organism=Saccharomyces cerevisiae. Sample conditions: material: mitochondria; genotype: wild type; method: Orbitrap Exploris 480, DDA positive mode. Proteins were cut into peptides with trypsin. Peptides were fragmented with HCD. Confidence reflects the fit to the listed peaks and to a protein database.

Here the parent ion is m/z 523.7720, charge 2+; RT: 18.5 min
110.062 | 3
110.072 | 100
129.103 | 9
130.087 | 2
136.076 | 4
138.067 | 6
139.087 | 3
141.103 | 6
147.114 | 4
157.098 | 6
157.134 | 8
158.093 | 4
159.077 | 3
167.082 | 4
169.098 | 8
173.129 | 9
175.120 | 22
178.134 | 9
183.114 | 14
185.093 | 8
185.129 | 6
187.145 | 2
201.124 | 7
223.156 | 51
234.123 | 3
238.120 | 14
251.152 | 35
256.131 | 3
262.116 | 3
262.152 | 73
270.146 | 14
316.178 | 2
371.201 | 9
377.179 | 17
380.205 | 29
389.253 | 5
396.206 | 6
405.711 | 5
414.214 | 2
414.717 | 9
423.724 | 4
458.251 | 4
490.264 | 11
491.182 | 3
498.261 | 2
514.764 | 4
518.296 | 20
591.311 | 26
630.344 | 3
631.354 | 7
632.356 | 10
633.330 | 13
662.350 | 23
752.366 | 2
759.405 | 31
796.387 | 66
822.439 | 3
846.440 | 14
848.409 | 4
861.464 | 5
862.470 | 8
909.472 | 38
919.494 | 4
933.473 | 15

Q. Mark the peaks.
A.
m/z 110.072: Imm-H
m/z 136.076: Imm-Y
m/z 158.093: y1-NH3
m/z 175.120: y1
m/z 223.156: a2
m/z 251.152: b2
m/z 389.253: y3
m/z 396.206: b3-H2O
m/z 414.214: b3
m/z 514.764: precursor-H2O++
m/z 518.296: y4
m/z 796.387: y6
m/z 909.472: y7

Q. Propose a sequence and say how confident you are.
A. HLYDETIR (secure, 99%)

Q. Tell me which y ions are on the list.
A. y1, y3, y4, y6 and y7.